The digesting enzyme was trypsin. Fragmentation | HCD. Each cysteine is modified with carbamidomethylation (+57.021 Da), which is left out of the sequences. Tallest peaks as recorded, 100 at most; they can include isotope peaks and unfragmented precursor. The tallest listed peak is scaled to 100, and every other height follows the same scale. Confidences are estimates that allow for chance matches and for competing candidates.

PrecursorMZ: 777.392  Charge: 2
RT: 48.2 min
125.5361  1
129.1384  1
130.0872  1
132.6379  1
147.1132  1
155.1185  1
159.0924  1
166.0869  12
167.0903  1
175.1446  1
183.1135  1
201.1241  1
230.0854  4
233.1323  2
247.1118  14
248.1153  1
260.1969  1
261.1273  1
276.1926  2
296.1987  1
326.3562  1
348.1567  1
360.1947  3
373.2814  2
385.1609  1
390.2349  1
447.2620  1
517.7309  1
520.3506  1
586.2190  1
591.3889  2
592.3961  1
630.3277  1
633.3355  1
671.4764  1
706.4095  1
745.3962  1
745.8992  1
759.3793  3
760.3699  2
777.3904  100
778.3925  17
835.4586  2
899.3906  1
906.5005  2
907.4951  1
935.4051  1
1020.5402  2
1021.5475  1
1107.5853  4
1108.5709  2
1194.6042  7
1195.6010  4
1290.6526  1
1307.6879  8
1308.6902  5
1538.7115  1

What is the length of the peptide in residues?
It has 14 residues.

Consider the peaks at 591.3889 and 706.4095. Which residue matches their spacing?
For a gap of 115.0206, the match is aspartate (D), with residue mass 115.0269.

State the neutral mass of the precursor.
Mass (neutral) 1552.769 Da, computed as (m/z − 1.00728) × 2.

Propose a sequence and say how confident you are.
1. VM[+15.9949]ISSNAEDAFLIK	highly likely

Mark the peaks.
247.1118 [b2] | 1307.6879 [y12] | 1194.6042 [y11] | 1308.6902 [y12 M+1] | 1195.6010 [y11 M+1] | 360.1947 [b3] | 906.5005 [y8] | 591.3889 [y5] | 835.4586 [y7] | 233.1323 [int. M[+15.9949]I-CO] | 373.2814 [y3] | 1020.5402 [y9] | 248.1153 [b2 M+1] | 147.1132 [y1] | 520.3506 [y4] | 183.1135 [b2-CH4SO] | 745.3962 [p-CH4SO 2+] | 706.4095 [y6] | 1021.5475 [y9 M+1] | 745.8992 [p-CH4SO 2+ M+1] | 260.1969 [y2] | 1290.6526 [y12-NH3] | 261.1273 [int. M[+15.9949]I] | 592.3961 [y5 M+1] | 201.1241 [int. IS] | 348.1567 [int. M[+15.9949]IS] | 296.1987 [b3-CH4SO] | 130.0872 [y1-NH3]

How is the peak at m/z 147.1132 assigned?
m/z 147.1132 is y1: the last residue (K), charge 1+.

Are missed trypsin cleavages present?
The peptide contains none.